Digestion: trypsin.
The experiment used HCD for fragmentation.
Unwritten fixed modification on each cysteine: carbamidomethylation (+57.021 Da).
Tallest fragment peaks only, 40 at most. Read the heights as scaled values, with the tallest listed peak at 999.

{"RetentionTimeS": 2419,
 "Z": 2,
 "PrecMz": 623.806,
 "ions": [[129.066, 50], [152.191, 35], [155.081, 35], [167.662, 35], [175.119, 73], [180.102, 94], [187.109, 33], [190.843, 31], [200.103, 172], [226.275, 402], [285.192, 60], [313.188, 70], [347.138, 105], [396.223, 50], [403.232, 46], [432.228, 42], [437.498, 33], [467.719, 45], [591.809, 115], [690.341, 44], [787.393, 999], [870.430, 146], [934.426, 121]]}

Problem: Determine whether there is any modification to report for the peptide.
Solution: The answer is yes: oxidation on M5.

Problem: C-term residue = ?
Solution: Arginine [R].

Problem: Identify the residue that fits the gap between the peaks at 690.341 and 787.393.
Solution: The observed gap, 97.052, agrees with the residue mass of proline (P), 97.053.

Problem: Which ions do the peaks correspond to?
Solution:
175.119 y1 +R
403.232 y3 +VE
690.341 y6 +ASE
787.393 y7 +P
934.426 y8 +M(+15.99)
467.719 y8^2
129.066 b2 +GA
200.103 b3 +A
313.188 b4 +L
870.430 y8-64
396.223 b5-64
285.192 a4
591.809 prec-64^2

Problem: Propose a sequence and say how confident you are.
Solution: GAALM(+15.99)PASEVER
Est. probability: 99%
Not ruled out: none in contention